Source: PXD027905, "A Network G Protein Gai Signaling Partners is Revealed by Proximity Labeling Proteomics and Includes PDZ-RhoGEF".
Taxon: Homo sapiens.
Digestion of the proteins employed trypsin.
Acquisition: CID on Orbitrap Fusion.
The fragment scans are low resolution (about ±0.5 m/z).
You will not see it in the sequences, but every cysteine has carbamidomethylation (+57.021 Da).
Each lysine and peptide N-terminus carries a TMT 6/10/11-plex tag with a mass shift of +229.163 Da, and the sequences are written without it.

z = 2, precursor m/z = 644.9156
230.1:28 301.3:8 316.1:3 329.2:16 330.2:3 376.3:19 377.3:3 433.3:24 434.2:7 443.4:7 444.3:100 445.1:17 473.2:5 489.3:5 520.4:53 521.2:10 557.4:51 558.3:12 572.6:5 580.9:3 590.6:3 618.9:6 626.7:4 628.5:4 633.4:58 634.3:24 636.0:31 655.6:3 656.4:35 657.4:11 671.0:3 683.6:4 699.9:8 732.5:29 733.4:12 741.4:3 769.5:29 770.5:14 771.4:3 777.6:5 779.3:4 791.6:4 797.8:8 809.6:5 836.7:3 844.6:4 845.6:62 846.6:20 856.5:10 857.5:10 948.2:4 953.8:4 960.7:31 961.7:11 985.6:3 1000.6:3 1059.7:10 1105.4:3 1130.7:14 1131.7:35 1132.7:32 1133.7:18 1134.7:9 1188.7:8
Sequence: VDLVLSGK
Estimated probability: 0.99
Alternative assignments: none
Mods: only the fixed ones
Error: -0.1 ppm
Matched intensity: 71%
Backbone bonds with an ion: 7 of 7
Observed mass: 1287.817 Da
Explained peaks: 301.3 a1; 329.2 b1; 376.3 y1; 377.3 y1 isotope; 433.3 y2; 434.2 y2 isotope; 444.3 b2; 445.1 b2 isotope; 520.4 y3; 521.2 y3 isotope; 557.4 b3; 558.3 b3 isotope; 628.5 a4; 633.4 y4; 634.3 y4 isotope; 636.0 precursor-H2O²⁺; 656.4 b4; 657.4 b4 isotope; 732.5 y5; 733.4 y5 isotope; 769.5 b5; 770.5 b5 isotope; 845.6 y6; 846.6 y6 isotope; 856.5 b6; 960.7 y7; 961.7 y7 isotope